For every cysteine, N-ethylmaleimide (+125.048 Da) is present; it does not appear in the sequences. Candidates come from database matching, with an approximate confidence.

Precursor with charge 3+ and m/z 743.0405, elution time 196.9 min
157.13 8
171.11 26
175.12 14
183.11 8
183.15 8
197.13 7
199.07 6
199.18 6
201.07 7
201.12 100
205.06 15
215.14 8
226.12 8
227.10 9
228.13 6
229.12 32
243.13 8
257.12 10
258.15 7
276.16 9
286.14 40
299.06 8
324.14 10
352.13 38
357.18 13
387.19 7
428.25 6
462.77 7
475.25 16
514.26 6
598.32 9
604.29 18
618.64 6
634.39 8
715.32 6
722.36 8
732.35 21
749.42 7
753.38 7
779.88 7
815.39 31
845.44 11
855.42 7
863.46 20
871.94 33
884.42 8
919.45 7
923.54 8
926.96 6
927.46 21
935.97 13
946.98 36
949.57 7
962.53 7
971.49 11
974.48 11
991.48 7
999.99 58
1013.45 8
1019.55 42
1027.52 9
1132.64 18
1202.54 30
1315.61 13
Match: DLGAQLADKICELQEAQEK [90%]
PTMs: only the fixed ones
Matched intensity: 61%
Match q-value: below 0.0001
From protein: Centrosomin (cnn, P54623)
Residues: 466-484
Precursor neutral mass: 2226.100 Da
Residues the ladder does not order: D1-L2, A16-Q17, E18-K19
Fragment matches:
157.13 8 ?
171.11 26 LG internal
175.12 14 ?
183.11 8 ?
183.15 8 ?
197.13 7 ?
199.07 6 ?
199.18 6 ?
201.07 7 ?
201.12 100 a(2)
205.06 15 ?
215.14 8 EL-CO internal
226.12 8 ?
227.10 9 ?
228.13 6 ?
229.12 32 b(2)
243.13 8 EL internal
257.12 10 GAQ internal
258.15 7 a(3)
276.16 9 y(2)
286.14 40 b(3)
299.06 8 ?
324.14 10 ?
352.13 38 ?
357.18 13 b(4)
387.19 7 y(3)-NH3
428.25 6 LADK internal
462.77 7 ?
475.25 16 y(4)
514.26 6 ?
598.32 9 b(6)
604.29 18 y(5)
618.64 6 ?
634.39 8 ?
715.32 6 y(6)-NH3
722.36 8 y(11)++
732.35 21 y(6)
749.42 7 ?
753.38 7 ?
779.88 7 y(12)++
815.39 31 y(13)++
845.44 11 y(7)
855.42 7 ?
863.46 20 ?
871.94 33 y(14)++
884.42 8 ?
919.45 7 ?
923.54 8 ?
926.96 6 y(15)-H2O++
927.46 21 y(15)-NH3++
935.97 13 y(15)++
946.98 36 ?
949.57 7 ?
962.53 7 ?
971.49 11 y(16)++
974.48 11 y(8)
991.48 7 y(17)-NH3++
999.99 58 y(17)++
1013.45 8 ?
1019.55 42 ?
1027.52 9 ?
1132.64 18 ?
1202.54 30 y(9)
1315.61 13 y(10)

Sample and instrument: The sample was sourced from Drosophila melanogaster. Experimental condition: strain: S2R+; material: cells; genotype: control knockdown (lacZ dsRNA). Digest: trypsin. Spectra from Q Exactive Plus, fragmentation method HCD.